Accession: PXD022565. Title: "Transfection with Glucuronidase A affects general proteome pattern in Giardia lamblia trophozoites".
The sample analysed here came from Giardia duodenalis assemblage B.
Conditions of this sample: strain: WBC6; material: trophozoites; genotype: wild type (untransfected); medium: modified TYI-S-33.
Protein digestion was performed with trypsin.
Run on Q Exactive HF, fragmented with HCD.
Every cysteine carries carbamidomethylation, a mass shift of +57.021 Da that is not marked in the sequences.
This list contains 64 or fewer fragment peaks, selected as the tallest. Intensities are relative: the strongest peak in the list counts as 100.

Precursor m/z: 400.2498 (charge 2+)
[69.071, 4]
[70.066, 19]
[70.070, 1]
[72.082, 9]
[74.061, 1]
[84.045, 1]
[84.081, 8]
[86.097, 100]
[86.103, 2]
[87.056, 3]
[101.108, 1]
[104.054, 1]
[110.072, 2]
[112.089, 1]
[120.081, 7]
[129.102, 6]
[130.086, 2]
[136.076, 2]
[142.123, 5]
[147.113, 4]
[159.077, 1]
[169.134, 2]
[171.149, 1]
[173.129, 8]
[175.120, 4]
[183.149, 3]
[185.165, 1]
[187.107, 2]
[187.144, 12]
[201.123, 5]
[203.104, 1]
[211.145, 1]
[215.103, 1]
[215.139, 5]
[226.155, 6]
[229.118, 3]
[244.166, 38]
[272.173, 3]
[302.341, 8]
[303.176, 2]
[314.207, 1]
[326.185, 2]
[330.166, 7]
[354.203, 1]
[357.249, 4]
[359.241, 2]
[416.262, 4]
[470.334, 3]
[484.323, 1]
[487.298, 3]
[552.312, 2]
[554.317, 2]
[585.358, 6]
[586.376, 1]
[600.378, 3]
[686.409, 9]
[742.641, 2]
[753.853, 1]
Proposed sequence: ITDILPK
Match confidence: 0.99
Formula: C37H66N8O11 | Theoretical neutral mass: 798.4851 Da | Precursor error: -0.1 ppm | Bond coverage: 6 of 6 | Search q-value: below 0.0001 | Taxon: Giardia duodenalis
Peak labels:
imm P	70.066
imm T	74.061
imm K-NH3	84.081
imm L/I	86.097
imm K	101.108
y1-H2O	129.102
y1-NH3	130.086
y1	147.113
int(LP-CO)	183.149
a2	187.144
int(LP)	211.145
b2	215.139
y2-H2O	226.155
int(DI)	229.118
y2	244.166
b3	330.166
y3	357.249
y4	470.334
y5	585.358
y6	686.409
Likely also present: SIIQIAR (2+, m/z 400.75): y1 175.120, b2 201.123, b3 314.207, y3 359.241, y4 487.298, y5 600.378